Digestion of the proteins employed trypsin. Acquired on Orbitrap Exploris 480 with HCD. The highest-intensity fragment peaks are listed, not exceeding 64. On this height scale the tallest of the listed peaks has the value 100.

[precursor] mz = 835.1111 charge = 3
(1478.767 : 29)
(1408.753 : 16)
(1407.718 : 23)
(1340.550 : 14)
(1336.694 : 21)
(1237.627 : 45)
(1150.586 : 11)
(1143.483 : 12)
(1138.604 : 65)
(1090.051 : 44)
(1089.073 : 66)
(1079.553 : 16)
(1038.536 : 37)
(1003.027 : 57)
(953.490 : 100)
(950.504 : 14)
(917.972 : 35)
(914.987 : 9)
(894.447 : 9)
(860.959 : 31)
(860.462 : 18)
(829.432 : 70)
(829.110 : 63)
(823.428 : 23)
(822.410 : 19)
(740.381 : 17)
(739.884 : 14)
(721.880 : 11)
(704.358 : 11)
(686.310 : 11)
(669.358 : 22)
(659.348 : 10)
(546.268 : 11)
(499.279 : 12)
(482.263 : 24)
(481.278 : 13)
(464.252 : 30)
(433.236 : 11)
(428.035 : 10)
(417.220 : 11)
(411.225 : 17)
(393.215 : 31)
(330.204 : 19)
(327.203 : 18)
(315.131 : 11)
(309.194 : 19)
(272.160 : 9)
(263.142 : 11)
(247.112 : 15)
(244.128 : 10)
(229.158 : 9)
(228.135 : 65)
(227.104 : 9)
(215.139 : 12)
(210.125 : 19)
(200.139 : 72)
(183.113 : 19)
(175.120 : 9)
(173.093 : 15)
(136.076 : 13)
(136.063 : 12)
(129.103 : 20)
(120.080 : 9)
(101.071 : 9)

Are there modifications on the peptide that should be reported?
None to report.

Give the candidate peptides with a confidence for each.
QVVTAVADGAIAAVSAEKYLEQNR
Posterior probability: 99%
Lower-ranked matches: none

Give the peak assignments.
953.49 (y18(2+)), 200.14 (a2), 829.43 (p-NH3(3+)), 1089.07 (y21(2+)), 228.14 (b2), 1138.60 (y22(2+)), 829.11 (p-H2O(3+)), 1003.03 (y19(2+)), 1237.63 (y10), 1038.54 (y20(2+)), 917.97 (y17(2+)), 860.96 (y16(2+) M+1), 1478.77 (y13), 482.26 (b5-NH3), 823.43 (b9-H2O), 1407.72 (y12), 1336.69 (y11), 822.41 (y6), 210.13 (b2-H2O), 309.19 (b3-H2O), 327.20 (b3), 860.46 (y16(2+)), 411.23 (b4-NH3), 740.38 (y13(2+) M+1), 1079.55 (y8), 173.09 (TA internal), 739.88 (y13(2+)), 950.50 (y7), 481.28 (b5-H2O), 136.08 (immonium Y), 499.28 (b5), 704.36 (y12(2+)), 1150.59 (y9), 546.27 (y4), 315.13 (ADGA internal), 417.22 (y3), 659.35 (y5), 101.07 (a1), 272.16 (VTA internal), 175.12 (y1)

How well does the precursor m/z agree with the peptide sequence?
Theory gives m/z 835.1099; the error is then +1.5 ppm.

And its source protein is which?
Thioredoxin reductase (SAMN02745219_00932, A0A1M6DIU9, Desulfofundulus thermosubterraneus), residues 281 to 304.